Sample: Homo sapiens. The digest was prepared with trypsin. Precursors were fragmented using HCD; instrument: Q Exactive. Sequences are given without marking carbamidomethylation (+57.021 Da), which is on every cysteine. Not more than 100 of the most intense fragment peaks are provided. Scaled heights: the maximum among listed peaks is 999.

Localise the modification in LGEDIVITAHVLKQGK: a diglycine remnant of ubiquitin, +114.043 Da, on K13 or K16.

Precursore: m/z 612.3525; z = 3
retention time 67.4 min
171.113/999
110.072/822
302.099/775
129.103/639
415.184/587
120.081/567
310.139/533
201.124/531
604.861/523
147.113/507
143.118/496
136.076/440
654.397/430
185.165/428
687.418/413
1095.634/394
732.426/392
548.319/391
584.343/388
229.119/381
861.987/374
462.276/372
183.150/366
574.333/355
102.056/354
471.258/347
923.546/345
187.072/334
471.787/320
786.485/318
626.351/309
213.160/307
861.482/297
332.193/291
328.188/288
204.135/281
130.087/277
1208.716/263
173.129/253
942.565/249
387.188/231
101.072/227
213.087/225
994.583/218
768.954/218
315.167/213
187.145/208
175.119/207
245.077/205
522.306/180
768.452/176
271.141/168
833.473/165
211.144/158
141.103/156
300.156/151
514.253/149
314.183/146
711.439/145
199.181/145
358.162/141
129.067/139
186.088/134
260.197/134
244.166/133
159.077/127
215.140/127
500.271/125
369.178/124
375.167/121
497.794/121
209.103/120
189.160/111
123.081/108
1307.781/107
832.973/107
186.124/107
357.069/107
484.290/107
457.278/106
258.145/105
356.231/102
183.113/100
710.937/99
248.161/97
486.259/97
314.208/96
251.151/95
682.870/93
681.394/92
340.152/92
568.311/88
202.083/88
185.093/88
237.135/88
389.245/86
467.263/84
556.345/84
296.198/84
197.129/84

Modification at K13 explains y1+ at 147.113, y2+ at 204.135 and y3+ at 332.193; modification at K16 does not. The site is K13: LGEDIVITAHVLK[GG]QGK.

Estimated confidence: 0.99
Matched peaks:
147.113  y1+
204.135  y2+
332.193  y3+
574.333  y4+
687.418  y5+
786.485  y6+
923.546  y7+
462.276  y7++
994.583  y8+
497.794  y8++
1095.634  y9+
548.319  y9++
1208.716  y10+
604.861  y10++
1307.781  y11+
654.397  y11++
710.937  y12++
768.452  y13++
832.973  y14++
861.482  y15++
171.113  b2+
300.156  b3+
415.184  b4+
129.103  y1-H2O+
130.087  y1-NH3+
186.124  y2-H2O+
314.183  y3-H2O+
315.167  y3-NH3+
143.118  a2+
387.188  a4+
296.198  int. VIT-H2O
302.099  int. GED
314.208  int. VIT
328.188  int. DIV
340.152  int. EDI-H2O
358.162  int. EDI
484.290  int. LK[GG]Q
101.072  Q immonium
102.056  E immonium
110.072  H immonium
711.439  y12++ isotope
768.954  y13++ isotope
833.473  y14++ isotope
861.987  y15++ isotope